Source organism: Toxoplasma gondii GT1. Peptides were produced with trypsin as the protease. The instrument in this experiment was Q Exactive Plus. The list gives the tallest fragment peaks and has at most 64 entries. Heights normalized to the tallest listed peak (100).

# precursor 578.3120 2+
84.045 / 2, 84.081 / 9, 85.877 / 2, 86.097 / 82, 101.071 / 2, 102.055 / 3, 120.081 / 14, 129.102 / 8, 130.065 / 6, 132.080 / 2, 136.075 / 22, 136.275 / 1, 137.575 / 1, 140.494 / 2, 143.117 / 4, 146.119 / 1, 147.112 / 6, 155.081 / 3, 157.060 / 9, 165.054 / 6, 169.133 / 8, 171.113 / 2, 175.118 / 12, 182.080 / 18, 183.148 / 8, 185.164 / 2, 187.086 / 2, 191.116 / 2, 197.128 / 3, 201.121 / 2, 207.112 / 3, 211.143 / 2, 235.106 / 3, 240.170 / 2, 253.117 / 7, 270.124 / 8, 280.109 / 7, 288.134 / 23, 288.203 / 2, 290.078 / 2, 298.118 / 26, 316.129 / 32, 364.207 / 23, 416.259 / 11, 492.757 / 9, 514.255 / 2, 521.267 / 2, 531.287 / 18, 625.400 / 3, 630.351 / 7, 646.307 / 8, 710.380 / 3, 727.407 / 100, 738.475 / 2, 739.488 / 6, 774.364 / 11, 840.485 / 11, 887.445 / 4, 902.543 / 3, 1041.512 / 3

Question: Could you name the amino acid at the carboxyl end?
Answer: Residue: arginine (R).

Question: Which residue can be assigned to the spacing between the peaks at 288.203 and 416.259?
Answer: The separation is 128.056, consistent with glutamine (Q) at residue mass 128.059.

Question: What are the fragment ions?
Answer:
175.118  y1+
288.203  y2+
416.259  y3+
531.287  y4+
630.351  y5+
727.407  y6+
364.207  y6++
840.485  y7+
316.129  b2+
514.255  y4-NH3+
710.380  y6-NH3+
298.118  b2-H2O+
102.055  a1+
288.134  a2+
169.133  int. PV-CO
183.148  int. IP-CO
197.128  int. PV
211.143  int. IP
84.045  E-H2O immonium
86.097  L/I immonium
101.071  Q immonium

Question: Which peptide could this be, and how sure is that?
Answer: EWIPVDQLR
Confidence: almost certain, 99%
Other possibilities: n/a

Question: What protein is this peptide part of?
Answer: aspartate--tRNA ligase (TGGT1_202530, S7WAH7), residues 315 to 323.